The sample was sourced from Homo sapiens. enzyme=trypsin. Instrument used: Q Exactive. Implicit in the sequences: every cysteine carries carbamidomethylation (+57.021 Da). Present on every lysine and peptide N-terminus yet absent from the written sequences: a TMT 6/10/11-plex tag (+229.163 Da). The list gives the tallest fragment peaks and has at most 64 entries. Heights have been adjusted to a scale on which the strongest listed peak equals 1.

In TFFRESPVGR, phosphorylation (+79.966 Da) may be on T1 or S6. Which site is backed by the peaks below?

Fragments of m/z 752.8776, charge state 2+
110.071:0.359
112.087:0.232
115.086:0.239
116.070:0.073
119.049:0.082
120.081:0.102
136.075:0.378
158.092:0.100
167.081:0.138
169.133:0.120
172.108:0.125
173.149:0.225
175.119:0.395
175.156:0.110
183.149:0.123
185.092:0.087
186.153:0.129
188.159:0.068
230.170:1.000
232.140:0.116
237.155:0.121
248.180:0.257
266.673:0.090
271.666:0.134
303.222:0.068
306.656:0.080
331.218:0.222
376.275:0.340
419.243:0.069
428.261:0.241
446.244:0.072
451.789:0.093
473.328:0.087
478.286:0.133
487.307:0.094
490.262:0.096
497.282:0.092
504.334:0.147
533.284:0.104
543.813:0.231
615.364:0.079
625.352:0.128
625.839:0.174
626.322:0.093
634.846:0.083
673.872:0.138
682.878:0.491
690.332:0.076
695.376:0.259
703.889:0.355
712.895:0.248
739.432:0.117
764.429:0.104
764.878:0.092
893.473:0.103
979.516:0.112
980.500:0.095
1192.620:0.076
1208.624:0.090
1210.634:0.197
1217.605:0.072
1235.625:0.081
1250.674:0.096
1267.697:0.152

Site = S6; peptide = TFFRES(ph)PVGR. Judged by b1 at 331.218, b2 at 478.286 and b3 at 625.352, the fit is to S6 and not to T1.

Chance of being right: 0.99
Peak annotations: [(112.087, "R-NH3 immonium"), (120.081, "F immonium"), (158.092, "y1-NH3"), (175.119, "y1"), (230.170, "cleaved tag"), (232.140, "y2"), (303.222, "a1"), (331.218, "b1"), (428.261, "y4"), (478.286, "b2"), (490.262, "b6-H3PO4++"), (497.282, "y5-H3PO4"), (625.352, "b3"), (626.322, "y6-H3PO4"), (703.889, "p-H3PO4++"), (764.429, "b4-NH3"), (893.473, "b5-NH3"), (979.516, "b6-H3PO4")]